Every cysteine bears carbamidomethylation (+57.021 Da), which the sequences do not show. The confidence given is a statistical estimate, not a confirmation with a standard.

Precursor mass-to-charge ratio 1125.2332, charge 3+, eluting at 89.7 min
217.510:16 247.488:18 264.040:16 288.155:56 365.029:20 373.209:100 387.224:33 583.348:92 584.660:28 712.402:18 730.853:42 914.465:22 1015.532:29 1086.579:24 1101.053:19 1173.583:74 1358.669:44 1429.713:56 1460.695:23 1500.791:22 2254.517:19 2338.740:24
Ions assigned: y3 +PEK at 373.21 | y5 +PL at 583.35 | y6 +E at 712.40 | y8 +TT at 914.47 | y9 +T at 1015.53 | y10 +A at 1086.58 | y11 +S at 1173.58 | y13 +NA at 1358.67 | y14 +A at 1429.71 | b2 +SK[+72.0211] at 288.16 | b3 +V at 387.22 | b15 at 1460.70 | b15++ at 730.85 | b23++ at 1101.05
Possible peptides:
1) SK[+72.0211]VGGTKPAGGDFGEVLNSAANASATTTEPLPEK (confidence 40%)
Neutral mass: 3372.678 Da

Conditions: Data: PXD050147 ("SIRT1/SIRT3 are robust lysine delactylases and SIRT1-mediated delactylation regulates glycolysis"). Sample species: Homo sapiens. The sample: strain: HepG2; material: cells; health: hepatoblastoma; genotype: wild type; extract: lysine lactylation peptide enrichment (pan anti-Kla). The protease used was trypsin. How were the spectra acquired? On Q Exactive HF, using HCD.